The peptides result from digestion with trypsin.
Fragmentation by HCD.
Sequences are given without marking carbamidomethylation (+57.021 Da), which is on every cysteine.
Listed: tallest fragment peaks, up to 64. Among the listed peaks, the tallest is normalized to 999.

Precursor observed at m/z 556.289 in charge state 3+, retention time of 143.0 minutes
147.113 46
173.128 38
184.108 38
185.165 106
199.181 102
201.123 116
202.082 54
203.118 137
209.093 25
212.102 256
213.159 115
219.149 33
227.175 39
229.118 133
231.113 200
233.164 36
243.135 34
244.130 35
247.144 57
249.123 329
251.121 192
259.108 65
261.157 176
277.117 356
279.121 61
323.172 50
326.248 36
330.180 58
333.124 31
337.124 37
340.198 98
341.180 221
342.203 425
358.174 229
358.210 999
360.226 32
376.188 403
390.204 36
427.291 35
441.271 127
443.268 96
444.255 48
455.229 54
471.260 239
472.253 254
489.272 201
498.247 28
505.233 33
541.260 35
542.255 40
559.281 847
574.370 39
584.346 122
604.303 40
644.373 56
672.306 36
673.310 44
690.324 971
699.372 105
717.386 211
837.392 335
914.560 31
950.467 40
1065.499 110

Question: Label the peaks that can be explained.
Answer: 147.11 -> y1, 184.11 -> NP-CO internal, 185.17 -> VL-CO internal, 199.18 -> LL-CO internal, 201.12 -> LD-CO internal, 202.08 -> SN internal, 212.10 -> NP internal, 213.16 -> VL internal, 219.15 -> FV-CO internal, 227.18 -> LL internal, 229.12 -> LD internal, 244.13 -> y2-NH3, 247.14 -> FV internal, 249.12 -> a2, 259.11 -> b2-H2O, 261.16 -> y2, 277.12 -> b2, 333.12 -> MSN internal, 340.20 -> y3-H2O, 341.18 -> y3-NH3, 342.20 -> LLD internal, 358.17 -> b3-H2O, 358.21 -> y3, 360.23 -> FVL internal, 376.19 -> b3, 441.27 -> VLLD internal, 455.23 -> y4-NH3, 471.26 -> b4-H2O, 472.25 -> y4, 489.27 -> b4, 542.26 -> y5-NH3, 559.28 -> y5, 584.35 -> b5-H2O, 672.31 -> y6-H2O, 673.31 -> y6-NH3, 690.32 -> y6, 699.37 -> b6-H2O, 717.39 -> b6, 837.39 -> y7, 950.47 -> y8, 1065.50 -> y9

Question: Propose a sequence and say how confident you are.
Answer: EFVLLDLFMSNPNK [confident, 99%]

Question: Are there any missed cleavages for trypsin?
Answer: Zero.